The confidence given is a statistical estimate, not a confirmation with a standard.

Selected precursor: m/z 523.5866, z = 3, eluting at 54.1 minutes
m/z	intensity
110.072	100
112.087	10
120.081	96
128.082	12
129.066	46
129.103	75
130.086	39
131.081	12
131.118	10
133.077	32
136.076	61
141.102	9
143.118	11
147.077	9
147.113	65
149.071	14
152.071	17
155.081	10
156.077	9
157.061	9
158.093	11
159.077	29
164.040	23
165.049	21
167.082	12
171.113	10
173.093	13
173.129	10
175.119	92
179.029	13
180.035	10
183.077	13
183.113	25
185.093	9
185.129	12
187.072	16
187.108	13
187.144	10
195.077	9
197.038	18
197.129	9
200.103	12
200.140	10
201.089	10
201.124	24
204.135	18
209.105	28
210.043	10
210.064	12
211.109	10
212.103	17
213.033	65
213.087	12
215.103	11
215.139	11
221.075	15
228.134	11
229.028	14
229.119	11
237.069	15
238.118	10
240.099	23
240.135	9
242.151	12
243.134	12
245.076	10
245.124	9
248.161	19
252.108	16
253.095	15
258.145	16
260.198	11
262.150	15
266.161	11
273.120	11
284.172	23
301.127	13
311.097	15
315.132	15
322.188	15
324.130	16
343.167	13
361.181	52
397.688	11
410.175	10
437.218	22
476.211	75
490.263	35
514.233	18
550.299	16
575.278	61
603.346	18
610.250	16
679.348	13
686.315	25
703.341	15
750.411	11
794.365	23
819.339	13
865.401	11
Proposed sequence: LAHDLEDAQVDADR isolated at M+1
Match probability: 90%
Could also be: n/a
Mods: none; Share of listed intensity explained: 29%; Backbone bonds with an ion: 11 of 13; Order not fixed by the main ion series: L1-A2, A12-D13
What each peak is:
Imm-H 110.072
y1 175.119
y4 476.211
y5 575.278
y3 361.181
y6-17 686.315
b7 794.365
b4 437.218
int(AHD) 324.130
b5 550.299
y6 703.341
int(DAQ) 315.132
b3 322.188
b6 679.348
b2 185.129
y2-17 273.120
b8 865.401
y1-17 158.093
b7^2 397.688
Imm-R-17 112.087
Another precursor seems to contribute: NHHETAEFLEVSR (3+), giving b2 252.108, y2 262.150, y4 490.263, y5 603.346, y6 750.411, b7 819.339

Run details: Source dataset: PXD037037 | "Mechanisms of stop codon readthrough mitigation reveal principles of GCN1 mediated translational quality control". Organisms in this study: Caenorhabditis elegans and Homo sapiens. Protease for the digest: trypsin. The instrument in this experiment was Q Exactive HF; ions were fragmented by HCD.